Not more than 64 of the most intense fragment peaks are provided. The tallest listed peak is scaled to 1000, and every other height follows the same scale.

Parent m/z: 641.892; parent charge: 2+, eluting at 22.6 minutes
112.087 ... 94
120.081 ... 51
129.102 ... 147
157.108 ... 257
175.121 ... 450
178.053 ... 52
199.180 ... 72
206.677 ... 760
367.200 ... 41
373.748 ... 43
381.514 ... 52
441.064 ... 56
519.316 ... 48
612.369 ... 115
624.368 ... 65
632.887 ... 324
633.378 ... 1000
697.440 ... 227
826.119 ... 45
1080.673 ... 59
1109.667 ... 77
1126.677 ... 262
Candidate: RPFGKPIGLAAR
How sure: 90%
Modified residues: none
Chemical formula: C59H99N19O13
Bonds covered: 4 of 11
Protein: Large ribosomal subunit protein uL16 (rpl10e, Q9UWP5)
Protein positions: 114-125
Protein's organism: Pyrococcus furiosus
Fragment assignments: 112.087 imm. R-NH3, 120.081 imm. F, 157.108 y1-H2O, 175.121 y1, 519.316 b10++, 632.887 p-H2O++, 633.378 p-NH3++, 697.440 y7, 1109.667 y11-NH3, 1126.677 y11

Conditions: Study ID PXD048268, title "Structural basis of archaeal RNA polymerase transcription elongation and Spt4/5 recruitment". The sample analysed here came from Pyrococcus furiosus. Conditions of this sample: material: His-tag affinity eluate from cell lysate; genotype: His-tagged rpoD (RNA polymerase subunit D); treatment: pulldown bait: His-tagged RNA polymerase; time: 12 hours growth; medium: half-strength SME with yeast extract, peptone, pyruvate; setting: 95 °C, anaerobic. The peptides come from proteins digested with trypsin. Which instrument? Q Exactive HF.